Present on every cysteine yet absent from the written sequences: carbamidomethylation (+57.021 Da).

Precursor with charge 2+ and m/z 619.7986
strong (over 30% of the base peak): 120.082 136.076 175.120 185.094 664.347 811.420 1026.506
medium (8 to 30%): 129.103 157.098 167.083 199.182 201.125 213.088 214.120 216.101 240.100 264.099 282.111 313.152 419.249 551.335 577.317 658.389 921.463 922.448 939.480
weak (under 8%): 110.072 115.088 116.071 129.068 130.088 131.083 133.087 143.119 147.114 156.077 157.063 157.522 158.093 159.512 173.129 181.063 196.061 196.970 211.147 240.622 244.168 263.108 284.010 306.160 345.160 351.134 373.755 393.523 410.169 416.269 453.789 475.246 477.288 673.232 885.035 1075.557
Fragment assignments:
y1: 175.120
y2: 306.160
y3: 419.249
y5: 577.317
y6: 664.347
y7: 811.420
y8: 939.480
y9: 1026.506
b2: 213.088
y1-NH3: 158.093
y8-H2O: 921.463
y8-NH3: 922.448
b3-H2O: 282.111
b4-H2O: 410.169
a2: 185.094
internal SQ: 216.101
internal PSQ: 313.152
imm F: 120.082
Match: DPSQFSGTLMR
Certainty: firm, 99%
Runners-up: none
Modifications: none
Molecular formula: C52H83N15O18S
Theoretical neutral mass: 1237.5761 Da
Mass error: +5.3 ppm
Species: Homo sapiens
Observed mass: 1237.583 Da

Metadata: Biological source: Homo sapiens. The peptide ions were fragmented by HCD.